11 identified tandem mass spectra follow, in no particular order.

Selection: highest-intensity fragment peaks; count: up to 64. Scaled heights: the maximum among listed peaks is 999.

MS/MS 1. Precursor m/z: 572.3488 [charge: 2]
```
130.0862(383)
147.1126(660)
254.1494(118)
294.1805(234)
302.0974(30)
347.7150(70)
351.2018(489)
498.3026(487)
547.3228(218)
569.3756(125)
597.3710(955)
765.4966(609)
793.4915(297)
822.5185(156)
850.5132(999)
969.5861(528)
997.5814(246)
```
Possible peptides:
1. RLVEVPVGFK (confident)
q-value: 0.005 | Neutral mass: 1142.683 Da | Order taken from the database: R1-E4
Ion assignments: 130.0862 = y1-NH3+ | 147.1126 = y1+ | 254.1494 = internal-PVG | 294.1805 = y2+ | 347.7150 = b6++ | 351.2018 = y3+ | 498.3026 = b4+ | 547.3228 = y5+ | 569.3756 = a5+ | 597.3710 = b5+ | 765.4966 = a7+ | 793.4915 = b7+ | 822.5185 = a8+ | 850.5132 = b8+ | 969.5861 = a9+ | 997.5814 = b9+

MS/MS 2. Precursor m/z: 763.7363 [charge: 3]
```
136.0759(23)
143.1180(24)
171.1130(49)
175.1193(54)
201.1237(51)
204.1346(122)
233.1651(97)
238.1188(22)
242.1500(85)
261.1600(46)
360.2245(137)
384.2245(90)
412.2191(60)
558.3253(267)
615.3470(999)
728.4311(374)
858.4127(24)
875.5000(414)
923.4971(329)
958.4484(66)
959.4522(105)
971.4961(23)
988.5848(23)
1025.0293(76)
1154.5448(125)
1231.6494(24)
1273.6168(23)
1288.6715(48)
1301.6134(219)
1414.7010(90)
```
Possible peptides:
1. AGISDPDRPTGSFLFLGPTGVGK (probable)
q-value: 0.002 | Neutral mass: 2288.187 Da | Order taken from the database: A1-I3, S4-D5, P6-S12, P18-T19, G20-V21, G22-K23
Ion assignments: 143.1180 = internal-GI-CO | 171.1130 = internal-GI | 201.1237 = internal-IS | 204.1346 = y2+ | 233.1651 = internal-FL-CO | 242.1500 = b3+ | 261.1600 = internal-FL | 360.2245 = y4+ | 412.2191 = internal-PTGVG | 558.3253 = y6+ | 615.3470 = y7+ | 728.4311 = y8+ | 875.5000 = y9+ | 923.4971 = y18++ | 988.5848 = y10+ | 1154.5448 = b12+ | 1273.6168 = a13+ | 1301.6134 = b13+ | 1414.7010 = b14+

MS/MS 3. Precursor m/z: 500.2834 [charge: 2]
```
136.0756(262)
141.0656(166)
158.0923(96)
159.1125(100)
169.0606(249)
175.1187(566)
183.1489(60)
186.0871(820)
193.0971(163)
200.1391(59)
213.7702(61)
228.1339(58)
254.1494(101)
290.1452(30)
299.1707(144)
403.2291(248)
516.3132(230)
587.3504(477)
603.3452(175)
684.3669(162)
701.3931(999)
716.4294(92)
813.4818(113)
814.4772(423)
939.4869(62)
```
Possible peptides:
1. ANINALLDR (confident)
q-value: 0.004 | Neutral mass: 998.552 Da | Order taken from the database: A1-N2
Ion assignments: 158.0923 = a2+ | 169.0606 = b2-NH3+ | 175.1187 = y1+ | 186.0871 = b2+ | 200.1391 = internal-NI-CO | 228.1339 = internal-NI | 290.1452 = y2+ | 299.1707 = b3+ | 403.2291 = y3+ | 516.3132 = y4+ | 587.3504 = y5+ | 684.3669 = y6-NH3+ | 701.3931 = y6+ | 814.4772 = y7+

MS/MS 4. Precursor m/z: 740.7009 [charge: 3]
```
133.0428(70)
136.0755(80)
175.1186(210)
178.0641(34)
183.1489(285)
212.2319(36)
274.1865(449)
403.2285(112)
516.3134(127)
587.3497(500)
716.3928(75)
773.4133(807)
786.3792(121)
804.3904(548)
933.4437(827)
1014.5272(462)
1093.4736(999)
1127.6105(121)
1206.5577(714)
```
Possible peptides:
1. KALDAGM(+15.99)TPILC(+57.02)C(+57.02)GEALEVR (confident)
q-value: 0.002 | Neutral mass: 2219.081 Da | Order taken from the database: K1-T8, P9-I10
Ion assignments: 133.0428 = Imm-C(cam) | 175.1186 = y1+ | 274.1865 = y2+ | 403.2285 = y3+ | 516.3134 = y4+ | 587.3497 = y5+ | 716.3928 = y6+ | 773.4133 = y7+ | 786.3792 = b8-H2O+ | 804.3904 = b8+ | 933.4437 = y8+ | 1014.5272 = b10+ | 1093.4736 = y9+ | 1127.6105 = b11+ | 1206.5577 = y10+

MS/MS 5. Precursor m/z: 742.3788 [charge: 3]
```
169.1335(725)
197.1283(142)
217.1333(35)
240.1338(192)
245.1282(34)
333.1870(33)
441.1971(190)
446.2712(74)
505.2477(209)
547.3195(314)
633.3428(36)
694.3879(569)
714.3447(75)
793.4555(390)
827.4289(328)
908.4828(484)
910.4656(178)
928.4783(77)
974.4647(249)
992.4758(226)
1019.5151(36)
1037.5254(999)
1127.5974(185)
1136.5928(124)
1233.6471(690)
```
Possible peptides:
1. DMDKPFLMPIEDVFTITGR (probable)
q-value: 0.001 | Neutral mass: 2224.115 Da | Order taken from the database: D1-I10, T17-R19
Ion assignments: 217.1333 = internal-PF-CO | 245.1282 = internal-PF | 333.1870 = y3+ | 446.2712 = y4+ | 547.3195 = y5+ | 694.3879 = y6+ | 793.4555 = y7+ | 908.4828 = y8+ | 1019.5151 = y9-H2O+ | 1037.5254 = y9+

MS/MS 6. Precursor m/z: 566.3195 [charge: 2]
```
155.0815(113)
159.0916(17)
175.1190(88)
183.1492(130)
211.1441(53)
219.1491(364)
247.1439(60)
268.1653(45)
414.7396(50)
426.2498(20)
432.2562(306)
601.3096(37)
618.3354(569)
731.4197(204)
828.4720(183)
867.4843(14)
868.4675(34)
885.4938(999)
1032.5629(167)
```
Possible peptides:
1. VFGPLWGTVR (confident)
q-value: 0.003 | Neutral mass: 1130.624 Da | Order taken from the database: G7-V9
Ion assignments: 155.0815 = internal-GP | 159.0916 = Imm-W | 175.1190 = y1+ | 183.1492 = internal-PL-CO | 211.1441 = internal-PL | 219.1491 = a2+ | 247.1439 = b2+ | 268.1653 = internal-GPL | 414.7396 = y7++ | 432.2562 = y4+ | 601.3096 = y5-NH3+ | 618.3354 = y5+ | 731.4197 = y6+ | 828.4720 = y7+ | 867.4843 = y8-H2O+ | 868.4675 = y8-NH3+ | 885.4938 = y8+ | 1032.5629 = y9+

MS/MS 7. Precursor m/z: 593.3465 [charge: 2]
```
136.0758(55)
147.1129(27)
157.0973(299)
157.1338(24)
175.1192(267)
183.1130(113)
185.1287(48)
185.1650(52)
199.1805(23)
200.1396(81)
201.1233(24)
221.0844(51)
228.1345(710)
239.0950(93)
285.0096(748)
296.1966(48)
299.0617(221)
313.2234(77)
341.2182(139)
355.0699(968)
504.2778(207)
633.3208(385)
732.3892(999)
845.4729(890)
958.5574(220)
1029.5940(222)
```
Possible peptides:
1. GVALLVETVER (confident)
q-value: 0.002 | Neutral mass: 1184.678 Da | Order taken from the database: G1-V2, T8-E10
Ion assignments: 157.0973 = b2+ | 157.1338 = internal-AL-CO | 175.1192 = y1+ | 183.1130 = internal-TV-H2O | 185.1287 = internal-AL | 200.1396 = a3+ | 201.1233 = internal-TV | 228.1345 = b3+ | 313.2234 = a4+ | 341.2182 = b4+ | 504.2778 = y4+ | 633.3208 = y5+ | 732.3892 = y6+ | 845.4729 = y7+ | 958.5574 = y8+ | 1029.5940 = y9+

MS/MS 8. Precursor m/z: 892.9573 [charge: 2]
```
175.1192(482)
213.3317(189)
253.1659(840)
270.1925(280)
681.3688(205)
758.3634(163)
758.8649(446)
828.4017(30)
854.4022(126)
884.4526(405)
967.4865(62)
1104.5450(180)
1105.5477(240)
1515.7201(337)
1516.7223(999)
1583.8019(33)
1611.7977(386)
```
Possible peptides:
1. IRPGQEHIFSASTGER (probable)
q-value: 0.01 | Neutral mass: 1783.900 Da | Order taken from the database: I1-R2, P3-E6, F9-E15
Ion assignments: 175.1192 = y1+ | 253.1659 = b2-NH3+ | 270.1925 = b2+ | 681.3688 = b6+ | 758.3634 = y14++ | 854.4022 = y8+ | 967.4865 = y9+ | 1104.5450 = y10+ | 1105.5477 = y10+ iso1 | 1515.7201 = y14+

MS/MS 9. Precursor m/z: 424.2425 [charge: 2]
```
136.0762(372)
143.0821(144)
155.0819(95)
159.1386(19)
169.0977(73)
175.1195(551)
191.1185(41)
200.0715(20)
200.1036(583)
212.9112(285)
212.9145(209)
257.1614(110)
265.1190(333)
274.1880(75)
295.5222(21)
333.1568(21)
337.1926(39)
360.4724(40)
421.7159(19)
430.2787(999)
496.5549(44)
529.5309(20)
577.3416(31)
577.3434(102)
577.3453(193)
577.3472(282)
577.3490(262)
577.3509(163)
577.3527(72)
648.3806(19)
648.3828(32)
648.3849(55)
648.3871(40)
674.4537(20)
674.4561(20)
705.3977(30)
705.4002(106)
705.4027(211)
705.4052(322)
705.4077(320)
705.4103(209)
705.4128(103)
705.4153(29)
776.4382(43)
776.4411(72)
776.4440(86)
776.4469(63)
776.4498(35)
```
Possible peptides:
1. AAGAFGVVR (confident)
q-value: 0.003 | Neutral mass: 846.470 Da | Order taken from the database: G6-V7
Ion assignments: 143.0821 = b2+ | 175.1195 = y1+ | 200.1036 = b3+ | 257.1614 = y2-NH3+ | 274.1880 = y2+ | 333.1568 = internal-GAFG | 430.2787 = y4+ | 577.3453 = y5+ | 648.3828 = y6+ | 705.4052 = y7+ | 776.4411 = y8+

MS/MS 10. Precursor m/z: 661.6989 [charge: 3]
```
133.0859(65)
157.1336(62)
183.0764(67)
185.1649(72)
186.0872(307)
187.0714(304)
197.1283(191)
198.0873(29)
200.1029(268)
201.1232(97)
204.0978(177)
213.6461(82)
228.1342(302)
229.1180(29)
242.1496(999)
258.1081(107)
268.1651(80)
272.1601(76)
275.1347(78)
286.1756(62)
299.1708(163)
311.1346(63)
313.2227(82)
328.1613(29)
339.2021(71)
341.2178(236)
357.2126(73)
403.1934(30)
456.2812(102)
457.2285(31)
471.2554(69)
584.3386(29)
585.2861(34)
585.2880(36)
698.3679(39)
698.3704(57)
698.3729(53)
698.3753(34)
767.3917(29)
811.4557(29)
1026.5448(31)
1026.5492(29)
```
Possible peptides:
1. GALVEDIINTVAITAVQAQG (probable)
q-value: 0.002 | Neutral mass: 1982.075 Da | Order taken from the database: G1-L3, E5-D6, N9-T10, V11-V16, Q19-G20
Ion assignments: 186.0872 = y2-H2O+ | 187.0714 = y2-NH3+ | 200.1029 = internal-QA | 201.1232 = internal-TV | 204.0978 = y2+ | 228.1342 = internal-IN | 229.1180 = internal-VE | 242.1496 = b3+ | 258.1081 = y3-NH3+ | 268.1651 = internal-AIT-H2O | 272.1601 = internal-TVA | 275.1347 = y3+ | 286.1756 = internal-AIT | 299.1708 = internal-AVQ | 313.2227 = a4+ | 328.1613 = internal-QAQ | 341.2178 = b4+ | 357.2126 = internal-AITA | 403.1934 = y4+ | 457.2285 = internal-LVED | 585.2880 = b6+ | 698.3729 = b7+ | 811.4557 = b8+ | 1026.5448 = b10+

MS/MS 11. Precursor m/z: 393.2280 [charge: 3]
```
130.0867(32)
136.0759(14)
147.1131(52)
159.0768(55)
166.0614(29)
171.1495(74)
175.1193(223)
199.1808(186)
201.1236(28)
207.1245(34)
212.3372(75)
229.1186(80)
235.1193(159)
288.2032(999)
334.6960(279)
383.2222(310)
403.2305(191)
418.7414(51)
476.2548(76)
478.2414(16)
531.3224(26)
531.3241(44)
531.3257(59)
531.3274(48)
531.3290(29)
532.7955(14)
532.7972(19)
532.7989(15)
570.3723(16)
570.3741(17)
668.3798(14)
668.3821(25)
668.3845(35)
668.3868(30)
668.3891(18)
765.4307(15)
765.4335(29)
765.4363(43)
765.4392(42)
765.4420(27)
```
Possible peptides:
1. LGLEPHLDKR (probable)
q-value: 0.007 | Neutral mass: 1176.662 Da | Order taken from the database: G2-E4, L7-K9
Ion assignments: 175.1193 = y1+ | 334.6960 = y5++ | 383.2222 = y6++ | 531.3257 = y4+ | 532.7955 = y9++ | 668.3845 = y5+ | 765.4363 = y6+

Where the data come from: The peptides come from proteins digested with trypsin. Note that the instrument was Q Exactive HF.